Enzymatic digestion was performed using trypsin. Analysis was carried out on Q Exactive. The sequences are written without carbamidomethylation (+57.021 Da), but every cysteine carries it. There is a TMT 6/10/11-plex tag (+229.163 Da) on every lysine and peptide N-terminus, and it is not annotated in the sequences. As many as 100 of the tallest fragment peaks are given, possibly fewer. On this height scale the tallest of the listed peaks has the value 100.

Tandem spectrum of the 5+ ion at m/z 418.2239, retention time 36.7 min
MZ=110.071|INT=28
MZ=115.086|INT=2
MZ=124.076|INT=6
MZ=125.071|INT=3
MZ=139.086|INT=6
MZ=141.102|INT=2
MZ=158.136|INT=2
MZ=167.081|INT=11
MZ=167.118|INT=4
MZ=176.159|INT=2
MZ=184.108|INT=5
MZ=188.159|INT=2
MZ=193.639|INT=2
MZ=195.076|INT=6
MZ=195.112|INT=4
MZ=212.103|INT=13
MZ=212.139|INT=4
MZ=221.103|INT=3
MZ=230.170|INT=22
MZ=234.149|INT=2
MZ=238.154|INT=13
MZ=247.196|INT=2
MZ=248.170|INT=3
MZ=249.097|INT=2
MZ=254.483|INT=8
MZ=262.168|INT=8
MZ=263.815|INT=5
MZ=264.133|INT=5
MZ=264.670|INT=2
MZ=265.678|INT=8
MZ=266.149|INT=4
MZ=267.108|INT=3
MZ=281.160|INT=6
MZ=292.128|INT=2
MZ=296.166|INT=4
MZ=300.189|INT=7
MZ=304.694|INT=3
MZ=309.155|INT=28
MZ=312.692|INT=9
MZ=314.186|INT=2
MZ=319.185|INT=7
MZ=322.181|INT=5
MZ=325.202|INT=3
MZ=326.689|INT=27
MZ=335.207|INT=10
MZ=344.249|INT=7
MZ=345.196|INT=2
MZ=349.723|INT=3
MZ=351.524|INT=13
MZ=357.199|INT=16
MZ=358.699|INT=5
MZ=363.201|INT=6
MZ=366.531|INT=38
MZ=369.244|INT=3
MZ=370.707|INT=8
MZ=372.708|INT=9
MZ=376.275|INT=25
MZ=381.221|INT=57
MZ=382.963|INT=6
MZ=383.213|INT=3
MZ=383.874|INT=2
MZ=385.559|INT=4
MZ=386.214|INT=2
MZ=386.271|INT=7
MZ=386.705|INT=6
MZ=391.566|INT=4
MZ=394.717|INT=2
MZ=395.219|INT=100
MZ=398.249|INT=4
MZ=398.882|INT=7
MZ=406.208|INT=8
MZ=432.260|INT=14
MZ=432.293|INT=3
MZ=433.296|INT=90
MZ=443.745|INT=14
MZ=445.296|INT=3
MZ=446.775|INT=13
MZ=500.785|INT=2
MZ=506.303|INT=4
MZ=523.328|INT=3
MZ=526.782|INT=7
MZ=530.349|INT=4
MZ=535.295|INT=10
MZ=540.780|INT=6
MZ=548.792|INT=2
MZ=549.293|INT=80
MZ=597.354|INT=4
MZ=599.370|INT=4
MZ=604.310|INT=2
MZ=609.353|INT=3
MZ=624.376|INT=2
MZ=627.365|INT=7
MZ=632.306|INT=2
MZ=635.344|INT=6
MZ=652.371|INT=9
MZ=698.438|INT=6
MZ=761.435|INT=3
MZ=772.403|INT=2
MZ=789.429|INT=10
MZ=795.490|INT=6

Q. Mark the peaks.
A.
mz,ion
110.071,imm. H
167.118,PP-CO internal
184.108,PN-CO internal
193.639,b(1) 2+
195.112,PP internal
212.103,PN internal
230.170,cleaved tag
249.097,HE-H2O internal
262.168,b(2) 2+
263.815,b(4) 3+
265.678,y(3) 2+
267.108,HE internal
296.166,b(5) 3+
300.189,y(4)-H3PO4 2+
309.155,PPN internal
326.689,b(3) 2+
349.723,y(5)-H3PO4 2+
366.531,b(7) 3+
376.275,y(1)
386.214,b(4)-H2O 2+
386.271,b(1)
386.705,b(4)-NH3 2+
395.219,b(4) 2+
398.249,y(6)-H3PO4 2+
398.882,b(8) 3+
406.208,PPNP internal
433.296,y(2)
443.745,b(5) 2+
446.775,y(7)-H3PO4 2+
506.303,b(2)-NH3
523.328,b(2)
530.349,y(3)
540.780,b(7)-NH3 2+
549.293,b(7) 2+
599.370,y(4)-H3PO4
624.376,a(3)
635.344,b(3)-NH3
652.371,b(3)
698.438,y(5)-H3PO4
761.435,a(4)
772.403,b(4)-NH3
789.429,b(4)
795.490,y(6)-H3PO4

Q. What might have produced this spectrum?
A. RHEHPPNPPVS(+79.97)PGK - secure, 99%